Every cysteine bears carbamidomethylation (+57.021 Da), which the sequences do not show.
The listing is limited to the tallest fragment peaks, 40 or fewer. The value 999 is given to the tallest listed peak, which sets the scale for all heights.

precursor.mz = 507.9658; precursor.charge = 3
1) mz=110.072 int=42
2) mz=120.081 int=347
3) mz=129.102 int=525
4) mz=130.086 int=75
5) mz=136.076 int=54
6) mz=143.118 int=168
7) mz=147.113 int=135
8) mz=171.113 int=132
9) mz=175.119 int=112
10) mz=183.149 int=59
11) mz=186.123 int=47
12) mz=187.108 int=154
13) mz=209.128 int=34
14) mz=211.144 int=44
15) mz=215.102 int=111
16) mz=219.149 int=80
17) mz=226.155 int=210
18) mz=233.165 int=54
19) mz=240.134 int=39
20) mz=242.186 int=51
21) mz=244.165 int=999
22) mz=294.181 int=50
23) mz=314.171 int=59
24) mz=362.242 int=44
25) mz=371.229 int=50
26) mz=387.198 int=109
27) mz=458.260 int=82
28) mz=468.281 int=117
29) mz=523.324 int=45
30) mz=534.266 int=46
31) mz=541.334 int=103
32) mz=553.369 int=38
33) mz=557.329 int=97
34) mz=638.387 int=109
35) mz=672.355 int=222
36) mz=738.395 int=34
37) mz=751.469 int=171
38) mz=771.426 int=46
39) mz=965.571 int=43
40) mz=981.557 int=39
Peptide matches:
* VAIKEPLVDVVDPK | 99%
Neutral mass: 1520.876 Da
Fragment matches:
1) mz=110.072 int=42 = unassigned
2) mz=120.081 int=347 = unassigned
3) mz=129.102 int=525 = y1-H2O
4) mz=130.086 int=75 = y1-NH3
5) mz=136.076 int=54 = unassigned
6) mz=143.118 int=168 = a2
7) mz=147.113 int=135 = y1
8) mz=171.113 int=132 = b2
9) mz=175.119 int=112 = unassigned
10) mz=183.149 int=59 = internal PL-CO
11) mz=186.123 int=47 = unassigned
12) mz=187.108 int=154 = internal VD-CO
13) mz=209.128 int=34 = unassigned
14) mz=211.144 int=44 = internal PL
15) mz=215.102 int=111 = internal VD
16) mz=219.149 int=80 = unassigned
17) mz=226.155 int=210 = y2-H2O
18) mz=233.165 int=54 = unassigned
19) mz=240.134 int=39 = unassigned
20) mz=242.186 int=51 = internal IK
21) mz=244.165 int=999 = y2
22) mz=294.181 int=50 = unassigned
23) mz=314.171 int=59 = internal VDV
24) mz=362.242 int=44 = unassigned
25) mz=371.229 int=50 = internal IKE
26) mz=387.198 int=109 = unassigned
27) mz=458.260 int=82 = y4
28) mz=468.281 int=117 = internal IKEP
29) mz=523.324 int=45 = b5-H2O
30) mz=534.266 int=46 = unassigned
31) mz=541.334 int=103 = b5
32) mz=553.369 int=38 = unassigned
33) mz=557.329 int=97 = y5
34) mz=638.387 int=109 = b6
35) mz=672.355 int=222 = y6
36) mz=738.395 int=34 = unassigned
37) mz=751.469 int=171 = b7
38) mz=771.426 int=46 = y7
39) mz=965.571 int=43 = b9
40) mz=981.557 int=39 = y9

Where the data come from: In terms of species, the sample is from Homo sapiens. How were the ions fragmented? By HCD.